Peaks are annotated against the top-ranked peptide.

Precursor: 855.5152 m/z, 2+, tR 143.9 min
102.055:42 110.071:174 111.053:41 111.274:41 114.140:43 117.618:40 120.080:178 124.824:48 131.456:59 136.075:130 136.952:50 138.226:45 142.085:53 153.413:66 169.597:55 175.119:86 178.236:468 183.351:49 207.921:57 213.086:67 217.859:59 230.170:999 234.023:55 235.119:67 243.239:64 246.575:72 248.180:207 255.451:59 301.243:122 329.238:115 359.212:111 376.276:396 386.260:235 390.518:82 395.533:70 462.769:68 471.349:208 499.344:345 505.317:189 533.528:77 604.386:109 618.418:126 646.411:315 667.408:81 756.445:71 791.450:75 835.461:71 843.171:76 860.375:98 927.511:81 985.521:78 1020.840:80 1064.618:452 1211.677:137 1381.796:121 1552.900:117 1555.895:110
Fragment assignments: 376.276 (y1); 505.317 (y2); 604.386 (y3); 1064.618 (y7); 1211.677 (y8); 1381.796 (y10); 329.238 (b1); 386.260 (b2); 499.344 (b3); 646.411 (b4); 301.243 (a1); 471.349 (a3); 618.418 (a4); 102.055 (imm E); 120.080 (imm F); 136.075 (imm Y); 230.170 (intact tag)
Leading candidate: [TMT6plex]-VGIFPISYVEK[TMT6plex], probability 0.99
PTMs: a TMT 6/10/11-plex tag on the N-terminus and a TMT 6/10/11-plex tag on K11
Calculated monoisotopic mass: 1709.0169 Da
Precursor error: -0.6 ppm
Explained intensity: 56%
Cleavages seen: 7 of 10
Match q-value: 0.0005

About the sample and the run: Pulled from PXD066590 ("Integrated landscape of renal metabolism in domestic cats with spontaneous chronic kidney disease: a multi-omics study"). The analysed material came from Felis catus. Conditions of this sample: material: kidney medulla. Digest: trypsin. The measurements were made on Orbitrap Fusion Lumos.